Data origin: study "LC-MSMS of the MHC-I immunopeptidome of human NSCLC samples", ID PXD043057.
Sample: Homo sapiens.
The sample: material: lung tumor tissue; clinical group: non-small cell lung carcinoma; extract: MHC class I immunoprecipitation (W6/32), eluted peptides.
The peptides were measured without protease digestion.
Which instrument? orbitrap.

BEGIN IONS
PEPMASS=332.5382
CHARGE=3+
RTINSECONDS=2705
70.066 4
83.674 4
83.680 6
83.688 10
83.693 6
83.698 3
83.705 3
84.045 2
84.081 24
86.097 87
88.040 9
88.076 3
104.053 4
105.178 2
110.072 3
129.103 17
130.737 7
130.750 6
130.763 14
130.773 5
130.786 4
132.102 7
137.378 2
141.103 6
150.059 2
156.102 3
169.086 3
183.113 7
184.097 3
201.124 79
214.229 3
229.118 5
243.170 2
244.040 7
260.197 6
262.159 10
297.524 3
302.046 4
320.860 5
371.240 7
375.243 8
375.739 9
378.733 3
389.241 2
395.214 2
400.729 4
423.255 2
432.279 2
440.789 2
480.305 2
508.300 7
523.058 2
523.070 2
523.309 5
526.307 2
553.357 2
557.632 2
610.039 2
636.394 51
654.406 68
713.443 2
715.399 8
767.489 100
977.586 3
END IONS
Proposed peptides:
- DLLTRHKL (99%)
Calculated monoisotopic mass: 994.5924 Da | Bond coverage: 6 of 7 | Taxon: Homo sapiens | Neutral mass: 994.593 Da
Assignments:
- y1 +L, 132.102
- y2 +K, 260.197
- y4 +RH, 553.357
- y5 +T, 654.406
- y6 +L, 767.489
- y7++ +L, 440.789
- b2 +DL, 229.118
- y2-NH3, 243.170
- y5-H2O, 636.394
- y6-H2O++, 375.243
- y6-NH3++, 375.739
- y7-NH3++, 432.279
- a1, 88.040
- a2, 201.124
- int(LTR), 371.240
- int(TRH), 395.214
- int(LTRH), 508.300
- int(TRHK), 523.309
- K-NH3 immonium, 84.081
- L/I immonium, 86.097
- H immonium, 110.072